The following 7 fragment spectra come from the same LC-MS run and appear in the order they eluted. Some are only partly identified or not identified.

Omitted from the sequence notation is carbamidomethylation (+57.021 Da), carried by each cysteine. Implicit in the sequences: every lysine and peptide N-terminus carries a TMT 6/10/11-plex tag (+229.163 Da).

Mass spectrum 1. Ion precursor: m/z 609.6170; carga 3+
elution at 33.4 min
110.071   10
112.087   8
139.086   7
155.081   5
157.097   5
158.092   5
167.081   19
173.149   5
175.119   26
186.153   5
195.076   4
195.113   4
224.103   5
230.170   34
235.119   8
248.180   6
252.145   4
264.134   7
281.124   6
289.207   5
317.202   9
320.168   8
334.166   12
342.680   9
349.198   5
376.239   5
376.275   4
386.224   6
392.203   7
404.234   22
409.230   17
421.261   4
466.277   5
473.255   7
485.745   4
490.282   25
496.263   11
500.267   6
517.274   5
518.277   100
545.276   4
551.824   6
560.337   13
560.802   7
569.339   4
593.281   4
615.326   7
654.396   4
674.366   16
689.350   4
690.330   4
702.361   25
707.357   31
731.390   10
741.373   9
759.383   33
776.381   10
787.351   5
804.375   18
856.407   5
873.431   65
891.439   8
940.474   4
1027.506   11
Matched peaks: 518.277 -> b3 | 873.431 -> y8-98 | 230.170 -> cleaved tag | 759.383 -> b6 | 707.357 -> y6 | 175.119 -> y1 | 702.361 -> b5 | 490.282 -> a3 | 404.234 -> b2 | 409.230 -> y3 | 674.366 -> a5 | 1027.506 -> y10-98 | 496.263 -> y4 | 110.071 -> imm. H | 731.390 -> a6 | 776.381 -> y7-98 | 741.373 -> b6-18 | 317.202 -> b1 | 235.119 -> int. PH | 112.087 -> imm. R-17 | 615.326 -> b4 | 392.203 -> y3-17 | 500.267 -> b3-18 | 386.224 -> b2-18 | 155.081 -> int. GP | 376.239 -> a2 | 289.207 -> a1 | 158.092 -> y1-17 | 195.113 -> int. PP | 690.330 -> y6-17 | 485.745 -> y9-98(2+) | 689.350 -> y6-18 | 593.281 -> y5-17
Peptide call: SSNPSGPPS[Phospho]PNSPHR - secure, 99%
Molecular formula: C70[13C]4H117N23[15N]O28P; Monoisotopic mass: 1825.8311 Da; Source protein: Serine/threonine-protein kinase MRCK beta (CDC42BPB, Q9Y5S2)

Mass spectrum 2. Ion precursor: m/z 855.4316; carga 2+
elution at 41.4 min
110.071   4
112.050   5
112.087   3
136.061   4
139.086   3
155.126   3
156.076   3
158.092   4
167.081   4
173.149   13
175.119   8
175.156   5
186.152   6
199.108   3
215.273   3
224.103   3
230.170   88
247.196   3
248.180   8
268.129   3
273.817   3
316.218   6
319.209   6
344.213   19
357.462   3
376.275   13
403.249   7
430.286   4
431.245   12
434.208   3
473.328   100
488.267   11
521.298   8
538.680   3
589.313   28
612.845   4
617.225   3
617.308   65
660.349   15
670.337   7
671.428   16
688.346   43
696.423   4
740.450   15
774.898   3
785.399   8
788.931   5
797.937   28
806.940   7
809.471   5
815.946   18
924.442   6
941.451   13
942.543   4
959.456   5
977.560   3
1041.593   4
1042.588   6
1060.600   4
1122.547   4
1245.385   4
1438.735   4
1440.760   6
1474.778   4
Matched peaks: 473.328 -> y2 | 230.170 -> cleaved tag | 617.308 -> b4 | 688.346 -> b5 | 589.313 -> a4 | 344.213 -> b1 | 671.428 -> y4 | 660.349 -> a5 | 740.450 -> y5-98 | 376.275 -> y1 | 941.451 -> b8-98 | 431.245 -> b2 | 488.267 -> b3 | 785.399 -> b6 | 403.249 -> a2 | 670.337 -> b5-18 | 316.218 -> a1 | 199.108 -> int. PT
Peptide call: NSGEAPSS[Phospho]PTPK - probable, 90%; NSGEAPSSPT[Phospho]PK - outside chance, 5%
Molecular formula: C64[13C]8H119N16[15N]2O27P; Monoisotopic mass: 1708.8439 Da; Source protein: DNA ligase 3 (LIG3, P49916)

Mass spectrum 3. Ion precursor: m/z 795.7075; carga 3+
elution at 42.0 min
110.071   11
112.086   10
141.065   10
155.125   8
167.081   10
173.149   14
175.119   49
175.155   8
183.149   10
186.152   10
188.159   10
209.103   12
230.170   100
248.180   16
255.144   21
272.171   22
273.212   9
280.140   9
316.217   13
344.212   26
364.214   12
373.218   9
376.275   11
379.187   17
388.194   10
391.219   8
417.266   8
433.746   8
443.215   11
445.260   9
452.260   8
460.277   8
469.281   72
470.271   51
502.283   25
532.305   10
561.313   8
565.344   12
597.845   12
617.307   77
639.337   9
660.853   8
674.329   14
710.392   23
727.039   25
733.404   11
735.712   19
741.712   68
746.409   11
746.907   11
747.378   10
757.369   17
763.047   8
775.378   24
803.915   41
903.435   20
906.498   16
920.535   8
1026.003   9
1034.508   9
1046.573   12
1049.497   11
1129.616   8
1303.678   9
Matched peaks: 230.170 -> cleaved tag | 617.307 -> b4 | 469.281 -> y8(2+) | 470.271 -> y4 | 175.119 -> y1 | 344.212 -> b1 | 502.283 -> b3 | 710.392 -> y6-17 | 272.171 -> y2 | 255.144 -> y2-17 | 757.369 -> b6-98 | 674.329 -> b5 | 316.217 -> a1 | 565.344 -> int. PLTRP | 364.214 -> y6(2+) | 532.305 -> y10-18(2+) | 112.086 -> imm. R-17 | 445.260 -> b2 | 373.218 -> y3 | 452.260 -> y4-18 | 763.047 -> p-98(3+) | 460.277 -> y8-18(2+) | 920.535 -> y8-17 | 417.266 -> a2
Peptide call: NTGN[Deamidated]GT[Phospho]QSSM[Oxidation]GSPLTRPTPR - probable, 90%
Molecular formula: C90[13C]4H159N29[15N]O38PS; Monoisotopic mass: 2384.0994 Da; Source protein: CLIP-associating protein 2 (CLASP2, O75122)

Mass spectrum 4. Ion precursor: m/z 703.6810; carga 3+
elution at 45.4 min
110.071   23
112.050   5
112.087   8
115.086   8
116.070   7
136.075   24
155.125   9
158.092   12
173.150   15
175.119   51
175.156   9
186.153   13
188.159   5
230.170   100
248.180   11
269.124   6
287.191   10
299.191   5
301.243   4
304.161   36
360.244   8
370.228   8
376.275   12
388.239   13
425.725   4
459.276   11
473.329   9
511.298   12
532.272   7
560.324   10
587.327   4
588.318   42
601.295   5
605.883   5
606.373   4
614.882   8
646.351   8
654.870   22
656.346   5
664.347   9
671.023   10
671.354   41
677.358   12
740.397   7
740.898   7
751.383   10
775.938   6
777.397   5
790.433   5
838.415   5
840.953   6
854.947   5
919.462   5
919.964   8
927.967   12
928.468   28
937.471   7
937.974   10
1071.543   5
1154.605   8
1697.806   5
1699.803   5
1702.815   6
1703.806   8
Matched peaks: 230.170 -> cleaved tag | 175.119 -> y1 | 304.161 -> y2 | 136.075 -> imm. Y | 388.239 -> b2 | 158.092 -> y1-17 | 459.276 -> b3 | 287.191 -> b1 | 370.228 -> b2-18 | 360.244 -> a2 | 112.087 -> imm. R-17 | 532.272 -> y4 | 601.295 -> y5-98
Peptide call: GTAQYSSQKS[Phospho]VEER isolated at M+1 - uncertain, 50%; GTAQYS[Phospho]SQKSVEER isolated at M+1 - outside chance, 10%; GTAQYSS[Phospho]QKSVEER isolated at M+1 - outside chance, 10%; GTAQ[Deamidated]Y[Phospho]SSQKSVEER - outside chance, 10%
Source protein: Plakophilin-2 (PKP2, Q99959)

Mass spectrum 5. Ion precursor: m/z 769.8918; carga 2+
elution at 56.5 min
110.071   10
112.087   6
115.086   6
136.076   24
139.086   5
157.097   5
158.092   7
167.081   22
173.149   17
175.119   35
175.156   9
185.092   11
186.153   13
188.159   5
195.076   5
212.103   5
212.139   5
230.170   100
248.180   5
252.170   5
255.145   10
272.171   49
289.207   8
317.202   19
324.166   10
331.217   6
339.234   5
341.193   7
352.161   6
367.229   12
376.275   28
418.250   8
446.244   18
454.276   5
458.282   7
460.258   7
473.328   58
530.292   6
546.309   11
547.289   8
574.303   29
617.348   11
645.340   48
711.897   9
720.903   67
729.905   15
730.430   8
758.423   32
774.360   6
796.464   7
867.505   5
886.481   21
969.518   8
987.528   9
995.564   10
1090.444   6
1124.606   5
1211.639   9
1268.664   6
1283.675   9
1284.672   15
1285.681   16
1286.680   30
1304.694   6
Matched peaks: 230.170 -> cleaved tag | 720.903 -> p-98(2+) | 272.171 -> y2 | 645.340 -> b4 | 175.119 -> y1 | 758.423 -> b5 | 574.303 -> b3 | 886.481 -> b6 | 317.202 -> b1 | 446.244 -> b2 | 546.309 -> a3 | 617.348 -> a4 | 255.145 -> y2-17 | 995.564 -> y9-98 | 987.528 -> b7 | 418.250 -> a2 | 289.207 -> a1 | 969.518 -> b7-18 | 730.430 -> a5 | 158.092 -> y1-17 | 796.464 -> y7-98 | 341.193 -> y3-98 | 112.087 -> imm. R-17 | 867.505 -> y8-98 | 454.276 -> y4-98 | 1124.606 -> y10-98
Peptide call: SEQALQTLS[Phospho]PR - secure, 99%
Molecular formula: C59[13C]4H109N17[15N]O24P; Monoisotopic mass: 1537.7704 Da; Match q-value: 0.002; Source protein: Mitochondrial antiviral-signaling protein (MAVS, Q7Z434)

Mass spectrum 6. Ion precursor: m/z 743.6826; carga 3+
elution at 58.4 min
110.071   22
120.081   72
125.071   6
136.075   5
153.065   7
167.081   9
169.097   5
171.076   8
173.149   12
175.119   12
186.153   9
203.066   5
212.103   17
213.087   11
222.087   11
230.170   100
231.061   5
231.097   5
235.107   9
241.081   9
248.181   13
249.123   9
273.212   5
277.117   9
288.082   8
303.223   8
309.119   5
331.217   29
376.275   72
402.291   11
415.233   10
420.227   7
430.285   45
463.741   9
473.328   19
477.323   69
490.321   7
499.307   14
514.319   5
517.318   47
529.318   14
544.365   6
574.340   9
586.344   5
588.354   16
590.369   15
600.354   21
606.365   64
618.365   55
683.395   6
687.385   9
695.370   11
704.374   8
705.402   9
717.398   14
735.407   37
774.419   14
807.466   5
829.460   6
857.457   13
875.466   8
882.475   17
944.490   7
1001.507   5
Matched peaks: 230.170 -> cleaved tag | 120.081 -> imm. F | 376.275 -> y1 | 477.323 -> y2 | 606.365 -> y3 | 618.365 -> b4 | 517.318 -> b3 | 430.285 -> b2 | 735.407 -> y4 | 331.217 -> b1 | 600.354 -> b4-18 | 882.475 -> y5 | 588.354 -> y3-18 | 590.369 -> a4 | 717.398 -> y4-18 | 499.307 -> b3-18 | 774.419 -> b6-98 | 402.291 -> a2 | 213.087 -> int. ET-18 | 249.123 -> int. FE-28 | 705.402 -> b5 | 277.117 -> int. FE | 687.385 -> b5-18 | 303.223 -> a1 | 875.466 -> b7-98 | 231.097 -> int. ET
Peptide call: TVSTSS[Phospho]TSGNDFEETK isolated at M+1 - uncertain, 60%; TVSTSST[Phospho]SGNDFEETK isolated at M+1 - outside chance, 15%; TVSTSSTS[Phospho]GNDFEETK isolated at M+1 - outside chance, 10%; TVSTSS[Phospho]TSGN[Deamidated]DFEETK - outside chance, 5%
Source protein: Protein Shroom3 (SHROOM3, Q8TF72)

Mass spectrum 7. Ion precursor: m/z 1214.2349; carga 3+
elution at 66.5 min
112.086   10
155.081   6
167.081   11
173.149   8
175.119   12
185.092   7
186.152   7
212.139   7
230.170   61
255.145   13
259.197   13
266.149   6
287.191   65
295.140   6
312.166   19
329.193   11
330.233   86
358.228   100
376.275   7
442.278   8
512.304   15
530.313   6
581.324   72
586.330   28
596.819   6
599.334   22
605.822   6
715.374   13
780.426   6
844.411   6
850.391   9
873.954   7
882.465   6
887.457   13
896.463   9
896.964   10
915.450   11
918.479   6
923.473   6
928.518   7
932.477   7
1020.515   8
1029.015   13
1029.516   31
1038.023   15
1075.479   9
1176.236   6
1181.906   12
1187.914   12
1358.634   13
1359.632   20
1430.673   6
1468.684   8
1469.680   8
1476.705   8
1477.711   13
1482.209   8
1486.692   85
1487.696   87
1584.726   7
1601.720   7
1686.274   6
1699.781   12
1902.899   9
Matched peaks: 358.228 -> b2 | 1487.696 -> y15+i | 330.233 -> a2 | 1486.692 -> y15 | 581.324 -> b5-18 | 287.191 -> b1 | 230.170 -> cleaved tag | 586.330 -> y6 | 599.334 -> b5 | 1359.632 -> y13+i | 312.166 -> y3-17 | 512.304 -> b4 | 887.457 -> b17-98(2+) | 715.374 -> y7 | 255.145 -> y2-17 | 259.197 -> a1 | 1358.634 -> y13 | 175.119 -> y1 | 167.081 -> int. SP-18 | 915.450 -> y9 | 329.193 -> y3 | 112.086 -> imm. R-17 | 1075.479 -> y10 | 1469.680 -> y15-18+i | 442.278 -> y4 | 1468.684 -> y15-18 | 185.092 -> int. SP | 844.411 -> y8 | 596.819 -> b10-98(2+) | 155.081 -> int. PG
Peptide call: GAPGSPT[Phospho]QERPAGGLGEAPNGAPSVCAEEGSLGPR isolated at M+1 - favoured, 65%; GAPGS[Phospho]PTQERPAGGLGEAPNGAPSVCAEEGSLGPR isolated at M+1 - outside chance, 15%; GAPGSPTQERPAGGLGEAPN[Deamidated]GAPS[Phospho]VCAEEGSLGPR - outside chance, 10%
Source protein: Beta/gamma crystallin domain-containing protein 1 (CRYBG1, Q9Y4K1)

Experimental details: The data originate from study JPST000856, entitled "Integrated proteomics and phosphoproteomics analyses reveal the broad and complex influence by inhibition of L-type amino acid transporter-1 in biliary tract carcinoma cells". The sample is from Homo sapiens. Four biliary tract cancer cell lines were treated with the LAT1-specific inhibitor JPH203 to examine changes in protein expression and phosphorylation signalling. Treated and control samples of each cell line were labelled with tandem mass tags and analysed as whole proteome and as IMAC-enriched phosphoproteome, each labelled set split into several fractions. Experimental condition: strain: HuCCT1; material: biliary tract cancer cells; extract: IMAC phosphopeptide enrichment. Digestion protease: trypsin. For these measurements the instrument was Q Exactive.